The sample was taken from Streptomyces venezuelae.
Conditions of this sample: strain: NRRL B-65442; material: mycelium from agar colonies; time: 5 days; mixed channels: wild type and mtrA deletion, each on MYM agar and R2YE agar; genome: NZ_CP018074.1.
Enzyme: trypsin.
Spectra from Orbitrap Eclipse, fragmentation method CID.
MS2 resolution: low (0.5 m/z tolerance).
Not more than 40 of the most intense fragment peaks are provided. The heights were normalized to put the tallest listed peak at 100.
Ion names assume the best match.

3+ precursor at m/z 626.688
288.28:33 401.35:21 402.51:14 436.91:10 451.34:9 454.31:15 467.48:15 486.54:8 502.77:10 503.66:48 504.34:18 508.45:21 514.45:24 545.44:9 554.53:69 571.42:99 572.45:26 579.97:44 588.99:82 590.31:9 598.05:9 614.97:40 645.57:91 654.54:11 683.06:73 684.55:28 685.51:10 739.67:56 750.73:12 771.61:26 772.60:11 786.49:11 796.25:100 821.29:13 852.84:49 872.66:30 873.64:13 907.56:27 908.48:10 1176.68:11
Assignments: y2 +LR at 288.28, y3 +L at 401.35, y4 +L at 514.45, y5 +G at 571.42, y6 +I at 684.55, y7 +S at 771.61, y8 +T at 872.66, y8++ at 436.91, y9++ +V at 486.54, b6 at 907.56, b6++ at 454.31, b7++ +V at 503.66, b8++ +T at 554.53, b9++ +S at 598.05, b10++ +I at 654.54, b11++ +G at 683.06, b12++ +L at 739.67, b13++ +L at 796.25, b14++ +L at 852.84, b8-H2O++ at 545.44, b9-H2O at 1176.68, b9-H2O++ at 588.99, b10-H2O++ at 645.57, y5 iso1 at 572.45, y6 iso1 at 685.51, y7 iso1 at 772.60, y8 iso1 at 873.64, b6 iso1 at 908.48
Best match: (tmtpro)-VDDSGEVTSIGLLLR 0.99
Formula: C75[13C]7H141N19[15N]2O28; Explained intensity: 82%; Protein: DUF4916 domain-containing protein (DEJ46_37500, A0A5P2B0V0); Neutral mass: 1877.042 Da; Stretches of unproven order: V1-E6